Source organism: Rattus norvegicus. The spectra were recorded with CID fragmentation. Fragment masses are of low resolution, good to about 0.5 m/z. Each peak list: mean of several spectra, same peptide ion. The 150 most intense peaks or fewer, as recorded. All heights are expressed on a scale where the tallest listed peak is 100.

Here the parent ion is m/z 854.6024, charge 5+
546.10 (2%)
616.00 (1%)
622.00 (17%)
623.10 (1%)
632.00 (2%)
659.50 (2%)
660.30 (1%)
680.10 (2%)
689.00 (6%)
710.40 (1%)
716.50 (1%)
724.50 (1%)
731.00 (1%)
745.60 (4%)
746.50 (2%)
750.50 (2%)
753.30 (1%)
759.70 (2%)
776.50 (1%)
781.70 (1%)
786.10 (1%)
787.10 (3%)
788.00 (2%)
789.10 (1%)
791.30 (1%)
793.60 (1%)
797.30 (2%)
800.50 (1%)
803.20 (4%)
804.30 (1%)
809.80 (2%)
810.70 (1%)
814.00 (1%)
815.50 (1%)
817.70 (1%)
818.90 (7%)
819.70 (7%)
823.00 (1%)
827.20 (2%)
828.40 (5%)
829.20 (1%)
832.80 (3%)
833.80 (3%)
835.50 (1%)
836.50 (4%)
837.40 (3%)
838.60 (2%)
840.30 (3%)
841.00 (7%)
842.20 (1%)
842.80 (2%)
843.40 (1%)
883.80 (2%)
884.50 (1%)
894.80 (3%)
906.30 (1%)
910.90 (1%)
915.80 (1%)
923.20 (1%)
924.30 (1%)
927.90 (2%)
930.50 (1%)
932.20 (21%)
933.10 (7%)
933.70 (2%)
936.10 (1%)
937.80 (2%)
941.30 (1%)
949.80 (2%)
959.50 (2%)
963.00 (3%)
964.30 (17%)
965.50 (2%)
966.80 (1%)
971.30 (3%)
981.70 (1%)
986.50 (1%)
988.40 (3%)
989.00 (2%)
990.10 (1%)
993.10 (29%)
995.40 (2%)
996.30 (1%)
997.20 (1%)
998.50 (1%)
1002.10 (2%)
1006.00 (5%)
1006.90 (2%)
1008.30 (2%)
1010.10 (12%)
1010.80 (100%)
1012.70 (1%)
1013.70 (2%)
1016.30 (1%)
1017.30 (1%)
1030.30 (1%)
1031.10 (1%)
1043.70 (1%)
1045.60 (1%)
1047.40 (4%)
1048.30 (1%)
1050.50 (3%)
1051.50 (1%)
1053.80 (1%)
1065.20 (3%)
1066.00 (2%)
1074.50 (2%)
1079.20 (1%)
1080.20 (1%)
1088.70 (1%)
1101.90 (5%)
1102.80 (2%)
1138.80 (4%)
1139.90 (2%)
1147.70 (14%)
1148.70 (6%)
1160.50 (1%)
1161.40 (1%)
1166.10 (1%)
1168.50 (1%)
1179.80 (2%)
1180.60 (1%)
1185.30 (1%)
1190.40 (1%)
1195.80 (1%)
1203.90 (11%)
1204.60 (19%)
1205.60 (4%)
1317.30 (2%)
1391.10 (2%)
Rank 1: AC[+57.0215]ADGGANHLYDLTEGERESFLPEFINGDFDSIRPEVK
How sure: 0.98
Could also be: none found
Modified residues: carbamidomethylation on C2 | Share of listed intensity explained: 11% | Bonds covered: 3 of 37 | Order not shown by the fragments: A1-F21, P23-D31, S32-K38
Peak labels: y7 (828.40); y16++ (932.20); b21++ (1147.70); b22++ (1203.90)